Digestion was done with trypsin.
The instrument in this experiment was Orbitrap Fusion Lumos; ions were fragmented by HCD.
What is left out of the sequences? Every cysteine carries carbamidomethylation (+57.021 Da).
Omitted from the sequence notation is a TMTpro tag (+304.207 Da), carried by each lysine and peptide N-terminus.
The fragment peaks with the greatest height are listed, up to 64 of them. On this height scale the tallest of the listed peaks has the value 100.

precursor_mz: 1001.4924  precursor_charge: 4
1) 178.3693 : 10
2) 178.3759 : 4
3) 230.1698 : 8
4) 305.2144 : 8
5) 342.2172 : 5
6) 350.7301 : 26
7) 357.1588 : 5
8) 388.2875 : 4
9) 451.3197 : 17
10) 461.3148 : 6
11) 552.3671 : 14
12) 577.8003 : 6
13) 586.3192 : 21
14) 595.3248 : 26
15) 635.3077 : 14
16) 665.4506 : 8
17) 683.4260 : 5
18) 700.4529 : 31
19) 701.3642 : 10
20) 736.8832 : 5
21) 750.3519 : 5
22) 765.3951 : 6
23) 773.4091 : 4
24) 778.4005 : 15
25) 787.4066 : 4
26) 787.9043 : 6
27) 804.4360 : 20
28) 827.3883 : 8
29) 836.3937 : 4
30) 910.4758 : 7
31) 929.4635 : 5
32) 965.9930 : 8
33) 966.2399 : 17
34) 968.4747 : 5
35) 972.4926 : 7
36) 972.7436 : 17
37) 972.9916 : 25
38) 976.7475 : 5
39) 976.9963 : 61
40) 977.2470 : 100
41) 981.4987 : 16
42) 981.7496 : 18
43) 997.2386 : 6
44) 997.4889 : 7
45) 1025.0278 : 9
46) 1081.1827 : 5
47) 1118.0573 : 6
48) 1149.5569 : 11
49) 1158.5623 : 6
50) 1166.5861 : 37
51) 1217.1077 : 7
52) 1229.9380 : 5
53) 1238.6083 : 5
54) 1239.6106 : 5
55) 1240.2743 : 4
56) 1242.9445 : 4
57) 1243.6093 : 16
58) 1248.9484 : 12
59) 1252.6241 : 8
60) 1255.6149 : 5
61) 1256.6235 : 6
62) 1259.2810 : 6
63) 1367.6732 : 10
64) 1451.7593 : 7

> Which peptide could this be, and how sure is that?
  RRT[Phospho]PMQDTEATPGEQTPDRPQSGSGGSELTK (firm)

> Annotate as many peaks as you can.
977.2470 p-H3PO4++++ isotope, 976.9963 p-H3PO4++++, 1166.5861 y20++, 700.4529 b3-H3PO4, 350.7301 b3-H3PO4++, 586.3192 b7-H3PO4++, 804.4360 y13++, 451.3197 y1, 552.3671 y2, 635.3077 b7++, 1149.5569 b18-H3PO4++, 1367.6732 y24++, 701.3642 b9-H3PO4++, 1025.0278 y17++, 1252.6241 y22++, 827.3883 b11-H2O++, 665.4506 y3, 305.2144 tag ion, 910.4758 y15++, 1217.1077 y21++, 997.4889 p-NH3++++ isotope, 1451.7593 y12, 787.9043 b11-H3PO4++ isotope, 1118.0573 y19++, 997.2386 p-NH3++++, 461.3148 b1, 736.8832 b10-H3PO4++, 750.3519 b9++, 357.1588 int PMQ, 787.4066 b11-H3PO4++, 836.3937 b11++

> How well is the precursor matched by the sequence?
The theoretical m/z is 1001.4923, which gives an error of +0.1 ppm.